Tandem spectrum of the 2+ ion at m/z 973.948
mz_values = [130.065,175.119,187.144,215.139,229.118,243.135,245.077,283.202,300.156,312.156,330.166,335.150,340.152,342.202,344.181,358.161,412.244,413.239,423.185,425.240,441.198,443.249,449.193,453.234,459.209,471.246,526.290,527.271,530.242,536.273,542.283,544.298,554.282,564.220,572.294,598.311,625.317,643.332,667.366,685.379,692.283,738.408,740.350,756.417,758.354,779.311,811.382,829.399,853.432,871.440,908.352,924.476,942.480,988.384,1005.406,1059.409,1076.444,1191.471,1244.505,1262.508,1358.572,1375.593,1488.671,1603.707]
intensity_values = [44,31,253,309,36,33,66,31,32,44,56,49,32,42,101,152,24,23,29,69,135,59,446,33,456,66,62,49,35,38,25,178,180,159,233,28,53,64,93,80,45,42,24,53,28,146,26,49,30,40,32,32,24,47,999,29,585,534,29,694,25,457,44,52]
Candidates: {"TLEDILADAPESQN[Deamidated]NC[Carbamidomethyl]R": "98%"}
PTMs: deamidation on N14 and carbamidomethylation on C16 | Elemental formula: C78H127N23O33S | Theoretical neutral mass: 1945.8687 Da | Matched intensity: 89% | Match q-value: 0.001 | Source protein: Stimulator of interferon genes protein (STING1, Q86WV6) | Protein positions: 294-310 | Protein's organism: Homo sapiens | Precursor neutral mass: 1945.881 Da
Annotation: 175.119 = y1 | 335.150 = y2 | 449.193 = y3 | 564.220 = y4 | 692.283 = y5 | 779.311 = y6 | 908.352 = y7 | 1005.406 = y8 | 1076.444 = y9 | 1191.471 = y10 | 1262.508 = y11 | 1375.593 = y12 | 1488.671 = y13 | 1603.707 = y14 | 215.139 = b2 | 344.181 = b3 | 459.209 = b4 | 572.294 = b5 | 685.379 = b6 | 756.417 = b7 | 871.440 = b8 | 942.480 = b9 | 988.384 = y8-NH3 | 1059.409 = y9-NH3 | 1244.505 = y11-H2O | 1358.572 = y12-NH3 | 441.198 = b4-H2O | 554.282 = b5-H2O | 667.366 = b6-H2O | 738.408 = b7-H2O | 853.432 = b8-H2O | 924.476 = b9-H2O | 187.144 = a2 | 544.298 = a5 | 229.118 = internal-DI | 243.135 = internal-LE | 245.077 = internal-ED | 300.156 = internal-LAD | 340.152 = internal-LED-H2O | 342.202 = internal-DIL | 358.161 = internal-LED | 413.239 = internal-DILA | 471.246 = internal-LEDI

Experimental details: This one is from Homo sapiens. The proteins had been digested by trypsin. Mass spectrometer Q Exactive, fragmentation HCD.